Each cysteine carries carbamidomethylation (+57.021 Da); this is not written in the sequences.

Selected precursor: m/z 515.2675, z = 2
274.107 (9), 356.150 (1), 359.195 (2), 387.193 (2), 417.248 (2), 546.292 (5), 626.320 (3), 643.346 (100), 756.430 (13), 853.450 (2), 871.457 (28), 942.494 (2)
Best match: SADLPEELR - very strong
PTMs: none
Elemental formula: C43H72N12O17
Error: +6.4 ppm
Matched intensity: 100%
Bonds covered: 6 of 8
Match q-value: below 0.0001
Stretches of unproven order: E7-R9
Peak identities: 274.11 b3 | 356.15 int(PEE) | 359.20 a4 | 387.19 b4 | 417.25 y3 | 546.29 y4 | 626.32 y5-NH3 | 643.35 y5 | 756.43 y6 | 853.45 y7-H2O | 871.46 y7 | 942.49 y8

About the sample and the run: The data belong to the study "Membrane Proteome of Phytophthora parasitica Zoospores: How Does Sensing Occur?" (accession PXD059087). Sample origin: Phytophthora nicotianae. Sample details: material: zoospore flagella membrane fraction; time: zoospore stage; medium: V8 liquid medium, then 2% water agar for 7 days, zoospores released in water; extract: membrane-enriched (Mem-PER), SDS-PAGE gel band in-gel tryptic digest. enzyme=trypsin. Spectra from timsTOF Pro.